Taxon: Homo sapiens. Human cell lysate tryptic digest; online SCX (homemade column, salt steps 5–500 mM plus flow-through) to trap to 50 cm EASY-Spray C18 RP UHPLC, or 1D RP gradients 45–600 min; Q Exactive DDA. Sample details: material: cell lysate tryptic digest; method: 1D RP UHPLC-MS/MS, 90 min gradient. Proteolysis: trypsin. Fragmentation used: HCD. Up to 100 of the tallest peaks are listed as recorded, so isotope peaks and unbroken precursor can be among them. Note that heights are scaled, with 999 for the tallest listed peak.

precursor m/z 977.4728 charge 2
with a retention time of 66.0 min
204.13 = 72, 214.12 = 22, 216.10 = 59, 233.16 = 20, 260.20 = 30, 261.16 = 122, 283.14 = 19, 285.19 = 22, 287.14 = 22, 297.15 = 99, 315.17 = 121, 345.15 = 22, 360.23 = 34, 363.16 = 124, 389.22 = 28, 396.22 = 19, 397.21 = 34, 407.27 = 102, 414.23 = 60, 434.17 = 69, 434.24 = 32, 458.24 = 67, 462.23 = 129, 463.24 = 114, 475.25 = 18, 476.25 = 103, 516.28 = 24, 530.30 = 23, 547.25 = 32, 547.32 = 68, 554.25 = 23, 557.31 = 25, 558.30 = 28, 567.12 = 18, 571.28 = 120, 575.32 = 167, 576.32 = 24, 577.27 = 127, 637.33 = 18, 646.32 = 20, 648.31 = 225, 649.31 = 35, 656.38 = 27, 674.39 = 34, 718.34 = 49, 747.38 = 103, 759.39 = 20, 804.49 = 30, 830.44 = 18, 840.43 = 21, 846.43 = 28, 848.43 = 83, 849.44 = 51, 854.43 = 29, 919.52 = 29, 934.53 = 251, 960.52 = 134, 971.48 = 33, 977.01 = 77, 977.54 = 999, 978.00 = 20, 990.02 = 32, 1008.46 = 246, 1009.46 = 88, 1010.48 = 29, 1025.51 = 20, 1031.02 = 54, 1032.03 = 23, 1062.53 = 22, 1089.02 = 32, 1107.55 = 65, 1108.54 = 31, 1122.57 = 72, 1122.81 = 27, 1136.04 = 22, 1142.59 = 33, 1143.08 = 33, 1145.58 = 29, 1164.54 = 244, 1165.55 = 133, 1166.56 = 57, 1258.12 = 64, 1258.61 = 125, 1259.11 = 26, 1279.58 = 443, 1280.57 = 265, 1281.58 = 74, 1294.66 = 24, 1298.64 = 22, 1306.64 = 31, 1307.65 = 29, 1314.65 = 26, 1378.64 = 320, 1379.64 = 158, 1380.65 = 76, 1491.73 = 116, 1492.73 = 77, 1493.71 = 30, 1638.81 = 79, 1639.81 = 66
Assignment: VSQFLVDGVC[+57.0215]TVANC[+57.0215]VGK at M+1
Confidence: fairly confident
Molecular formula: C83H137N23O27S2
Calculated monoisotopic mass: 1951.9496 Da
Explained intensity: 54%
Backbone bonds with an ion: 12 of 17
Protein: Spartin (SPART, Q8N0X7)
Neutral mass: 1952.931 Da (M+1 peak)
Fragment assignments: y12 1279.58, y13 1378.64, y12 13C 1280.57, y9 1008.46, y11 1164.54, y6 648.31, b5 575.32, y13 13C 1379.64, y11 13C 1165.55, b4 462.23, y5 577.27, int(SQF) 363.16, int(FL) 261.16, b3 315.17, y14 1491.73, int(SQFL) 476.25, y7 747.38, b3-H2O 297.15, y9 13C 1009.46, y8 848.43, y14 13C 1492.73, y13 13C2 1380.65, y12 13C2 1281.58, y2 204.13, a5 547.32, int(SQ) 216.10, y11 13C2 1166.56, y8 13C 849.44, y6 13C 649.31, int(FLV) 360.23, b6 674.39, a4 434.24, b5-NH3 558.30, b8 846.43, int(QFL) 389.22, b5-H2O 557.31, y3-H2O 285.19, int(SQF-H2O) 345.15, int(FL-CO) 233.16, int(FLVD) 475.25